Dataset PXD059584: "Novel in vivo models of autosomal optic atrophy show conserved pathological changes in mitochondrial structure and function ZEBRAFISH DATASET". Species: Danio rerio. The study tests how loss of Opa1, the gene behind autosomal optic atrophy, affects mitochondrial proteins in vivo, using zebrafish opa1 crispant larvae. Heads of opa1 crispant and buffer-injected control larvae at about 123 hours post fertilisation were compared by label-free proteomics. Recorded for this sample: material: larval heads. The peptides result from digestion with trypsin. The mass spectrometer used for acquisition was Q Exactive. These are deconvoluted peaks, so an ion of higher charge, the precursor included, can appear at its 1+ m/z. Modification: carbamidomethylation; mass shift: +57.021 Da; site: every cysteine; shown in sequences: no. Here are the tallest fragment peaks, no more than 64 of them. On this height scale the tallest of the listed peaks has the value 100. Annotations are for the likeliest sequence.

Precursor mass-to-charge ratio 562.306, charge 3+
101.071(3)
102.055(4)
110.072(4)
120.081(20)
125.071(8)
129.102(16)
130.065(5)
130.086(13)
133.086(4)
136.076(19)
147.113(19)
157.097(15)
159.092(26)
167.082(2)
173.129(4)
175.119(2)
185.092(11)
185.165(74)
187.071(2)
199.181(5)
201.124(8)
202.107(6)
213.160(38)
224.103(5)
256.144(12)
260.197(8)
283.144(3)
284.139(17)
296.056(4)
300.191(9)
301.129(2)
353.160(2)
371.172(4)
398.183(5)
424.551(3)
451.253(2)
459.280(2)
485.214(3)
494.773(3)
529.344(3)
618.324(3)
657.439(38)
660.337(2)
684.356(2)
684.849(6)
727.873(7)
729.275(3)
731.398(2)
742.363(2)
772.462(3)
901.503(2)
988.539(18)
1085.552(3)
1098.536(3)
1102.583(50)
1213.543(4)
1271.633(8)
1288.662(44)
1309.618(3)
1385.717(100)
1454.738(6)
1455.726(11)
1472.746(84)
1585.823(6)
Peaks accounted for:
y1 +K	147.11
y2 +L	260.20
y6	657.44
y7 +D	772.46
y8 +E	901.50
y8²⁺	451.25
y9 +S	988.54
y9²⁺	494.77
y10 +N	1102.58
y11 +W	1288.66
y12 +P	1385.72
y13 +S	1472.75
y14 +L	1585.82
b2 +VL	213.16
b3 +S	300.19
y1-H2O	129.10
y1-NH3	130.09
y10-NH3	1085.55
y11-NH3	1271.63
y12-H2O²⁺	684.36
y12-NH3²⁺	684.85
y13-H2O	1454.74
y13-NH3	1455.73
y13-H2O²⁺	727.87
a2	185.17
internal SP-CO	157.10
internal SP-H2O	167.08
internal LS-CO	173.13
internal SP	185.09
internal DA	187.07
internal LS	201.12
internal PW-CO	256.14
internal PW	284.14
internal WN	301.13
internal SPW-H2O	353.16
internal SPW	371.17
internal PWN	398.18
internal SPWN	485.21
imm(E)	102.06
imm(W)	159.09
Likeliest peptide: VLSPWNSEDARGLLK
Est. probability: 99%
Lower-ranked matches: none in contention
Modifications: none; Formula: C75H121N21O23; Theoretical neutral mass: 1683.8944 Da; Explained intensity: 85%; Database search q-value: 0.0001; Organism: Danio rerio; Measured neutral mass: 1683.896 Da; Order taken from the database: A10-L13